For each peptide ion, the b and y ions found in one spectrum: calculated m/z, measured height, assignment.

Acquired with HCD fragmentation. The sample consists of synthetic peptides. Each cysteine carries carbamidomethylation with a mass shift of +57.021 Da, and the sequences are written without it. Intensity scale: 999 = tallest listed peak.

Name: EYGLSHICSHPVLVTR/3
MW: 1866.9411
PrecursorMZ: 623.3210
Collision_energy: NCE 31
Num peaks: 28
175.119 96 y1
276.167 45 y2
293.113 60 b2
342.724 374 y6++
350.135 100 b3
375.235 94 y3
411.253 56 y7++
488.319 384 y4
534.785 143 y9++
587.388 141 y5
591.327 246 y10++
592.761 22 b10++
641.288 37 b11++
659.856 314 y11++
684.440 999 y6
690.822 13 b12++
703.372 508 y12++
747.364 43 b13++
759.914 60 y13++
788.425 483 y14++
800.394 40 b7
821.499 126 y7
869.956 25 y15++
908.531 104 y8
1047.456 22 b9
1068.562 233 y9
1181.646 104 y10
1184.515 40 b10

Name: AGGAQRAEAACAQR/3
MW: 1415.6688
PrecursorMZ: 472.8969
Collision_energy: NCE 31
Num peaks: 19
129.066 152 b2
175.119 126 y1
186.087 110 b3
267.626 52 y4++
303.178 32 y2
371.186 54 b8++
374.215 179 y3
516.754 101 y9++
534.245 294 y4
541.284 37 b6
580.783 232 y10++
605.282 174 y5
616.302 182 y11++
644.812 806 y12++
673.323 999 y13++
676.320 145 y6
741.364 103 b8
812.401 80 b9
883.438 56 b10

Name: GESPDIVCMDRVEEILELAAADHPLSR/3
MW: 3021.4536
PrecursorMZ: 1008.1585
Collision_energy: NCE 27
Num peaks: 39
175.119 157 y1
187.071 130 b2
262.151 77 y2
274.103 113 b3
305.177 153 y5++
362.690 58 y6++
398.209 47 y7++
433.728 214 y8++
469.246 157 y9++
472.288 585 y4
486.183 45 b5
525.788 143 y10++
590.309 90 y11++
599.267 137 b6
609.347 753 y5
646.852 103 y12++
698.336 123 b7
703.394 68 y13++
724.374 420 y6
767.915 46 y14++
795.411 659 y7
809.348 292 b14++
865.890 240 b15++
866.448 999 y8
922.432 226 b16++
937.485 925 y9
960.021 147 y17++
986.953 379 b17++
1043.495 192 b18++
1050.569 427 y10
1079.014 175 b19++
1083.055 69 y19++
1114.532 102 b20++
1163.070 222 y20++
1179.612 312 y11
1212.604 168 y21++
1276.094 134 b23++
1292.696 132 y12
1375.186 83 y24++

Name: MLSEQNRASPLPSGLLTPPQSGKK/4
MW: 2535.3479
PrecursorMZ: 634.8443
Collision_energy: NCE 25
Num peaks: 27
147.113 81 y1
332.164 124 b3
371.216 545 y7++
421.740 232 y8++
430.208 50 b7++
437.254 51 y13+++
461.206 39 b4
465.727 33 b8++
478.282 59 y9++
509.243 177 b9++
557.769 40 b10++
614.311 295 b11++
644.373 180 y6
650.037 69 y19+++
655.377 389 y13++
692.724 62 y20+++
706.354 77 b13++
734.864 379 b14++
735.738 293 y21+++
741.425 999 y7
760.446 235 y15++
791.406 443 b15++
842.473 474 y8
847.948 159 b16++
955.557 113 y9
1017.478 73 b9
1227.615 101 b11

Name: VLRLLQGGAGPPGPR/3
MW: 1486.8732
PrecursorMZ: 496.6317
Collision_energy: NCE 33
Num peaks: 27
175.119 106 y1
213.160 37 b2
213.627 77 y4++
262.153 444 y5++
272.172 23 y2
290.664 44 y6++
298.218 12 b5++
329.193 98 y3
369.261 101 b3
390.758 22 b7++
419.269 18 b8++
426.246 999 y4
482.345 90 b4
523.299 550 y5
580.320 638 y6
595.429 278 b5
638.368 192 y13++
651.357 189 y7
694.910 189 y14++
708.379 149 y8
723.488 165 b6
765.400 574 y9
780.509 77 b7
837.531 300 b8
893.459 35 y10
908.568 85 b9
965.589 215 b10

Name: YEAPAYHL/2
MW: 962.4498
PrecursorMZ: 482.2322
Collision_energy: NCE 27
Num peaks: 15
132.102 7 y1
269.161 419 y2
293.113 999 b2
300.661 198 y5++
336.179 56 y6++
364.150 156 b3
416.685 7 b7++
432.224 144 y3
461.203 3 b4
503.261 92 y4
532.240 15 b5
600.314 726 y5
671.351 866 y6
695.304 11 b6
800.394 179 y7

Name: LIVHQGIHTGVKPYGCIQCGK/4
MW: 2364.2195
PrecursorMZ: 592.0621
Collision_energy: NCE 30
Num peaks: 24
147.113 35 y1
204.134 25 y2
227.175 96 b2
326.244 10 b3
364.165 21 y3
449.767 14 b8++
492.223 27 y4
493.215 15 y8++
515.296 17 b14+++
535.594 20 y14+++
541.742 42 y9++
573.289 23 y15+++
592.296 999 y16+++
634.982 26 y17+++
680.668 145 y18+++
683.834 37 y12++
713.691 180 y19+++
734.358 52 y13++
751.386 33 y20+++
802.887 27 y14++
822.360 25 y7
887.940 32 y16++
951.969 28 y17++
1082.476 50 y9

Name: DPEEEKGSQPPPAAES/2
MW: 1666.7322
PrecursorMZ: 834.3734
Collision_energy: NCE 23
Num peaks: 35
106.050 1 y1
213.087 14 b2
235.092 24 y2
306.130 28 y3
342.130 37 b3
377.167 1 y4
471.172 46 b4
474.219 70 y5
500.715 3 b9++
549.241 20 b10++
571.272 145 y6
597.767 36 b11++
600.215 60 b5
646.294 28 b12++
663.812 3 y13++
668.325 999 y7
681.812 109 b13++
717.331 191 b14++
728.310 46 b6
776.860 22 y15++
781.852 192 b15++
785.331 9 b7
796.384 20 y8
872.363 30 b8
883.416 2 y9
940.437 22 y10
1000.422 604 b9
1068.532 21 y11
1097.475 72 b10
1194.527 24 b11
1197.575 19 y12
1326.617 14 y13
1362.617 21 b13
1433.654 17 b14
1455.660 2 y14

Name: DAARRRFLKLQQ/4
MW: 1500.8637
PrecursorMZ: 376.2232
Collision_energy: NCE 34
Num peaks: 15
147.076 858 y1
187.071 92 b2
242.809 65 b6+++
258.108 74 b3
291.832 104 b7+++
329.526 317 b8+++
363.710 121 b6++
372.225 921 b9+++
409.919 542 b10+++
415.595 434 y9+++
437.244 214 b7++
452.605 660 b11+++
493.786 999 b8++
557.833 484 b9++
614.375 180 b10++

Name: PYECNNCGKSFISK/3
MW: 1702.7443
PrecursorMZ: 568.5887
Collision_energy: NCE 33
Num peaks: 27
147.113 772 y1
234.145 999 y2
261.123 921 b2
347.229 231 y3
390.166 518 b3
494.297 164 y4
520.763 75 y9++
550.197 523 b4
577.785 356 y10++
581.329 534 y5
605.734 105 b10++
657.800 756 y11++
664.240 82 b5
679.269 61 b11++
709.424 139 y6
722.321 744 y12++
735.811 25 b12++
766.446 576 y7
778.282 104 b6
803.853 881 y13++
938.313 45 b7
995.335 50 b8
1040.519 106 y9
1123.430 30 b9
1154.562 313 y10
1314.593 112 y11
1357.530 28 b11

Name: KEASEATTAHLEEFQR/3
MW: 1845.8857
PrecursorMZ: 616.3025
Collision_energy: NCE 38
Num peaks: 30
175.119 397 y1
258.145 92 b2
303.178 76 y2
329.182 78 b3
450.246 252 y3
479.741 402 y7++
513.746 79 b10++
515.259 103 y8++
545.257 54 b5
565.783 93 y9++
579.289 314 y4
616.294 291 b6
616.307 291 y10++
651.826 104 y11++
699.331 74 b13++
708.331 715 y5
716.347 77 y12++
717.341 40 b7
759.863 93 y13++
795.381 136 y14++
818.389 56 b8
821.415 999 y6
859.903 53 y15++
889.426 159 b9
958.474 624 y7
1029.511 352 y8
1130.559 282 y9
1231.607 224 y10
1302.644 121 y11
1431.686 47 y12

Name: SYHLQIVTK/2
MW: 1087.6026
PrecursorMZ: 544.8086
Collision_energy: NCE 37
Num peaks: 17
147.113 566 y1
248.160 870 y2
251.103 45 b2
315.156 46 b5++
347.229 299 y3
371.698 9 b6++
388.162 999 b3
419.761 705 y7++
460.313 165 y4
471.756 7 b8++
501.246 350 b4
588.372 246 y5
629.304 770 b5
701.456 483 y6
742.388 390 b6
838.515 230 y7
841.457 57 b7